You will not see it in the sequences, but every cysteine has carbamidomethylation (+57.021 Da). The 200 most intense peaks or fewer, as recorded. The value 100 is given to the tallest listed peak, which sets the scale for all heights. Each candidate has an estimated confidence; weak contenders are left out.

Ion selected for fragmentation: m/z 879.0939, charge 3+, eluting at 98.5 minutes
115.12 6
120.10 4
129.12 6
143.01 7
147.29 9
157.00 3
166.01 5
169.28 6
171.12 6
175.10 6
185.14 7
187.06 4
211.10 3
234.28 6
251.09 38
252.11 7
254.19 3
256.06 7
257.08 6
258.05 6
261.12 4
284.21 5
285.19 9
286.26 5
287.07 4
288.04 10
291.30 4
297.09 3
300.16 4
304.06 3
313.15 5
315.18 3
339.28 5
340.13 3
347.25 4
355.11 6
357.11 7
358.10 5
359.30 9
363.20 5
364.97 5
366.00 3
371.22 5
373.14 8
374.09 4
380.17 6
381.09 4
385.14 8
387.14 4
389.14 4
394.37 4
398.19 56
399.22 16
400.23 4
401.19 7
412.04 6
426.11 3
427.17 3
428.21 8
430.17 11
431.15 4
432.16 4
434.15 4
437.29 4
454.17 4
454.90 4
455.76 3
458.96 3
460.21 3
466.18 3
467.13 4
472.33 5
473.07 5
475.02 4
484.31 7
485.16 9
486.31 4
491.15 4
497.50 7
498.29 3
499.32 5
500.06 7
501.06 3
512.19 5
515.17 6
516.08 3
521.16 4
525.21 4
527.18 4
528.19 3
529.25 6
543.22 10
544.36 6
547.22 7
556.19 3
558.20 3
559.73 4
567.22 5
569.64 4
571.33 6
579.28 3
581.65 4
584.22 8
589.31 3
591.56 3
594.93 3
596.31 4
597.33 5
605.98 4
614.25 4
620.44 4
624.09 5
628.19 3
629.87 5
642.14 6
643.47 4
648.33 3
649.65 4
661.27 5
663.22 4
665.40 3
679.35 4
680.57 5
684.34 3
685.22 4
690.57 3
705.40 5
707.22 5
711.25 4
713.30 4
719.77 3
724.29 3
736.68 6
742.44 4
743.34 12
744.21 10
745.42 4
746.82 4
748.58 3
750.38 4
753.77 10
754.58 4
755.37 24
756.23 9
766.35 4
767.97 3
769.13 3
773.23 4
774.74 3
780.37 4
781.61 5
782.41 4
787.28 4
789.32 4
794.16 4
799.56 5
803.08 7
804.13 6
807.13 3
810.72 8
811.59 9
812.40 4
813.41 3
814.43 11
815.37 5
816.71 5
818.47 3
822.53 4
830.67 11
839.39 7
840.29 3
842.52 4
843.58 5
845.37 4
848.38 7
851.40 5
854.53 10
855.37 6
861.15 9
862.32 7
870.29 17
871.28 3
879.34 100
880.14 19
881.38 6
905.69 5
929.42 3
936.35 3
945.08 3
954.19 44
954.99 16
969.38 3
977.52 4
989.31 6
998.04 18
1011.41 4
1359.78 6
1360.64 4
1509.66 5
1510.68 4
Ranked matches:
1. AADGDLVSPATQPCAVLDSFKETSR | 0.98
PTMs: only the fixed ones
Chemical formula: C111H179N31O41S
Explained intensity: 15%
Bonds covered: 16 of 24
Annotation:
y1 175.10
y3 363.20
y5 620.44
y7 854.53
y8 969.38
y12++ 707.22
y13 1509.66
y13++ 755.37
y15++ 870.29
y16++ 905.69
y17++ 954.19
b2 143.01
b3 258.05
b4 315.18
b5 430.17
b6 543.22
b7 642.14
a2 115.12
immonium F 120.10
b5 iso1 431.15
y7 iso1 855.37
y13 iso1 1510.68

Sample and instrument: Taxon: Mus musculus. Sample details: material: foetal testis; time: embryonic day 16.5; genotype: wild type; treatment: benzonase; extract: anti-HA immunoprecipitation. Digestion was done with trypsin. Instrument: Orbitrap Fusion Lumos, HCD. Fragments were measured at unit resolution, so match them within 0.5 m/z.